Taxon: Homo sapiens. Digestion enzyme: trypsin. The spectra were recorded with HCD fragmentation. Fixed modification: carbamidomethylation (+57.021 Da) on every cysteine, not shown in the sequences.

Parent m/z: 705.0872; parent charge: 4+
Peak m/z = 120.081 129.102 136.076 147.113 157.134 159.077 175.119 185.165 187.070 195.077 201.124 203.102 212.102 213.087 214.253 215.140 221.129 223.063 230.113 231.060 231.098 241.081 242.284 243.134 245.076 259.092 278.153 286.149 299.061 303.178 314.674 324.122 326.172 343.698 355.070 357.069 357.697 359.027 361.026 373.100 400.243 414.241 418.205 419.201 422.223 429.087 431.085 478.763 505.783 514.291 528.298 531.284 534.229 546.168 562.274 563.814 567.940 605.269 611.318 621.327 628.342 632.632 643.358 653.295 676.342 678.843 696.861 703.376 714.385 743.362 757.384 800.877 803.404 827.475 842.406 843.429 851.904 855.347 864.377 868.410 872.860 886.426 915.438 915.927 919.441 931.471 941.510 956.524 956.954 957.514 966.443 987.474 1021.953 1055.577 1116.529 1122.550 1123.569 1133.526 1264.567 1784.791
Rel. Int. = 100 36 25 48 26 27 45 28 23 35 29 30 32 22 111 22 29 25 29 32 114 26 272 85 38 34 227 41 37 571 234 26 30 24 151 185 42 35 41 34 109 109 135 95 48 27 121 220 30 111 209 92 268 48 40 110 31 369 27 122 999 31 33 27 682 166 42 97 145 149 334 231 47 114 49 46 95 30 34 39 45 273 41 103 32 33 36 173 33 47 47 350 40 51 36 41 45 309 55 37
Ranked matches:
  RKETAGALEVADDEDTQTEEPLDQR via the M+1 peak | 0.80
  RKETAGALEVADDEDTQ(deam)TEEPLDQR | 0.05
A deamidated peptide is hard to tell from a heavier isotope of the unmodified one.
Taxon: Homo sapiens | Measured neutral mass: 2816.320 Da (M+1 peak)
Ion assignments for the leading candidate: 159.08 (int(AD-CO)) | 175.12 (y1) | 187.07 (int(AD)) | 203.10 (int(ET-CO)) | 212.10 (int(TQ-H2O)) | 213.09 (int(ET-H2O)) | 215.14 (int(LE-CO)) | 230.11 (int(TQ)) | 231.06 (int(DD)) | 231.10 (int(ET)) | 241.08 (int(EE-H2O)) | 243.13 (int(LE)) | 245.08 (int(DE)) | 259.09 (int(EE)) | 286.15 (y2-NH3) | 303.18 (y2) | 314.67 (y5(2+)) | 326.17 (int(PLD)) | 357.70 (b7(2+)) | 418.21 (y3) | 478.76 (b9(2+)) | 528.30 (b10(2+)) | 531.28 (y4) | 563.81 (b11(2+)) | 567.94 (b16(3+)) | 611.32 (y5-NH3) | 621.33 (b12(2+)) | 628.34 (y5) | 643.36 (b6) | 678.84 (b13(2+)) | 714.39 (b7) | 743.36 (b14(2+)) | 757.38 (y6) | 800.88 (b15(2+)) | 827.48 (b8) | 868.41 (y7-H2O) | 872.86 (y15-NH3(2+)) | 886.43 (y7) | 915.44 (b17(2+)) | 956.52 (b9) | 956.95 (b18-H2O(2+)) | 987.47 (y8) | 1021.95 (b19-NH3(2+)) | 1055.58 (b10)